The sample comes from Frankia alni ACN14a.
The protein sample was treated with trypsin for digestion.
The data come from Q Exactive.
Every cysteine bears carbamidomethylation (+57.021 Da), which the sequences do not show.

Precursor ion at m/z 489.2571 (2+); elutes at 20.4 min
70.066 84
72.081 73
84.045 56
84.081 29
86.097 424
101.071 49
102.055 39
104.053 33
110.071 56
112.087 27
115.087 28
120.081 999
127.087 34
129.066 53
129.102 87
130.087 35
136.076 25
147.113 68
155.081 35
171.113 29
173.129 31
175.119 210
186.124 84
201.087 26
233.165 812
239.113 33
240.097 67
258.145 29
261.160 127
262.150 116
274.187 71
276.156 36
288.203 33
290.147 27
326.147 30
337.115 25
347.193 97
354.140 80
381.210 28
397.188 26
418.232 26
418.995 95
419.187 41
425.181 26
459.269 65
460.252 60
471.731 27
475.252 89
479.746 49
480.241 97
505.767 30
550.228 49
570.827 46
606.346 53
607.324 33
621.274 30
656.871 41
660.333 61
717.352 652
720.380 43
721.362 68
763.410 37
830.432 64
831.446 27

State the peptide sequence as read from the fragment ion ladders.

The precursor m/z of 489.2571 at charge 2+ translates to a neutral mass of 976.500 Da.

Series: y; read from: C-terminus; start: water plus a proton (19.018):
y1 147.113: +128.095 = K
y2 276.156: +129.043 = E
y3 347.193: +71.037 = A
y4 418.232: +71.039 = A
y5 475.252: +57.020 = G
y7 660.333: +185.081 = a gap that fits A + N, or G + Q (order open)
y8 717.352: +57.019 = G
y9 830.432: +113.080 = L/I
Delta (MH+ - last y): 147.07 = F

These singly charged ions give only part of the sequence: FLG[185.081]GAAEK. Any L could be I.

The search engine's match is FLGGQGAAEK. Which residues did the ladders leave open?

185.081 = GQ (calculated 185.080)
Calculated mass 976.498 Da; observed 976.500 Da.

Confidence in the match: 0.99
Matched peaks:
| m/z | ion |
|---|---|
| 147.113 | y1 +K |
| 276.156 | y2 +E |
| 347.193 | y3 +A |
| 418.232 | y4 +A |
| 475.252 | y5 +G |
| 660.333 | y7 +GQ |
| 717.352 | y8 +G |
| 830.432 | y9 +L |
| 261.160 | b2 +FL |
| 129.102 | y1-H2O |
| 130.087 | y1-NH3 |
| 258.145 | y2-H2O |
| 233.165 | a2 |
| 129.066 | int GA |
| 171.113 | int LG |
| 201.087 | int AE |
| 84.045 | immonium E-H2O |
| 84.081 | immonium K-NH3 |
| 86.097 | immonium L/I |
| 101.071 | immonium Q |
| 102.055 | immonium E |
| 120.081 | immonium F |